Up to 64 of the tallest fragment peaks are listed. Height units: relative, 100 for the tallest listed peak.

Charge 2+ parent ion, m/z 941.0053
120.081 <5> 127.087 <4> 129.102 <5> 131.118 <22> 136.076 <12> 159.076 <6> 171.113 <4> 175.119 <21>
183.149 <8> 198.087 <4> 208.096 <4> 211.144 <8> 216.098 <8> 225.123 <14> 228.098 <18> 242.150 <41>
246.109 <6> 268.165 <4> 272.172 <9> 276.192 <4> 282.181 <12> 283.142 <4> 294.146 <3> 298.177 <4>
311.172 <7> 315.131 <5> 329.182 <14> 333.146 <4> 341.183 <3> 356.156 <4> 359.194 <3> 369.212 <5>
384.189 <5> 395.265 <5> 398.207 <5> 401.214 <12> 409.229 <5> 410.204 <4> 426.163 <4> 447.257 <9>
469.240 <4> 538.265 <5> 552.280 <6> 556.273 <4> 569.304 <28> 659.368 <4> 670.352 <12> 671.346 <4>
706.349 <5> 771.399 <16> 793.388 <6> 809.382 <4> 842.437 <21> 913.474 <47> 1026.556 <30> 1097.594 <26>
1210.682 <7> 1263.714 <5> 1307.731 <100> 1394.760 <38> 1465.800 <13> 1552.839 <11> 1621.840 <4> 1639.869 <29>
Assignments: 175.119 is y1 +R, 401.214 is y3 +PE, 569.304 is y5 +PA, 670.352 is y6 +T, 771.399 is y7 +T, 842.437 is y8 +A, 913.474 is y9 +A, 1026.556 is y10 +I, 1097.594 is y11 +A, 1210.682 is y12 +L, 1307.731 is y13 +P, 1394.760 is y14 +S, 1465.800 is y15 +A, 1552.839 is y16 +S, 1639.869 is y17 +S, 242.150 is b2 +LQ, 329.182 is b3 +S, 384.189 is y3-NH3, 552.280 is y5-NH3, 1621.840 is y17-H2O, 225.123 is b2-NH3, 311.172 is b3-H2O, 398.207 is b4-H2O, 469.240 is b5-H2O, 556.273 is b6-H2O, 159.076 is int(SA), 183.149 is int(PL-CO), 198.087 is int(QS-H2O), 211.144 is int(PL), 216.098 is int(QS), 228.098 is int(SSA-H2O), 246.109 is int(SSA), 282.181 is int(PLA), 298.177 is int(SPL), 369.212 is int(ASPL), 395.265 is int(PLAI)
Possible identities:
1. LQSSASPLAIAATTPAPER | 99%
Calculated mass: 1880.0003 Da; Mass error: -2.3 ppm; Share of listed intensity explained: 79%; Backbone bonds with an ion: 15 of 18; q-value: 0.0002; Protein: Uncharacterized protein (PTSG_09997, F2UP74); Location: 46-64; Taxon: Salpingoeca rosetta; Order not fixed by the main ion series: L1-Q2, P15-A16, P17-E18

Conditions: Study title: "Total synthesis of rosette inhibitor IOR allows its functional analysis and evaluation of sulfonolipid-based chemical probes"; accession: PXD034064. Protein cleavage by trypsin.